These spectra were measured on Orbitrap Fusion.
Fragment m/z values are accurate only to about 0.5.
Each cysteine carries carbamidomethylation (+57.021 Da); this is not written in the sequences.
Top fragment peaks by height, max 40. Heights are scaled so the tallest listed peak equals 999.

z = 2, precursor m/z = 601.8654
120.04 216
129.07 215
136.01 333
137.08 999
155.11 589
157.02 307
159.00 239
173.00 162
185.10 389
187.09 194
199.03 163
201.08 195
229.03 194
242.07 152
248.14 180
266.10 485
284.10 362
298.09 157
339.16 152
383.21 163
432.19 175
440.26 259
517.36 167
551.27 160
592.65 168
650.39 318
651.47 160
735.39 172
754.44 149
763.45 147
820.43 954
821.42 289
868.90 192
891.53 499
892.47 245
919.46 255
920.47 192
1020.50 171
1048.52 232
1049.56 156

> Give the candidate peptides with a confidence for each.
GR(+10)DIVVLGVEK(+8) - 0.98

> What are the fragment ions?
mz,ion
137.08,y1-H2O
820.43,b8
155.11,y1
266.10,y2-H2O
284.10,y2
650.39,b6
821.42,b8 13C
440.26,y4
919.46,b9
1048.52,b10
920.47,b9 13C
735.39,a7
1020.50,a10
592.65,p-H2O^2
383.21,y3
551.27,b5
651.47,b6 13C
1049.56,b10 13C
339.16,b3
763.45,b7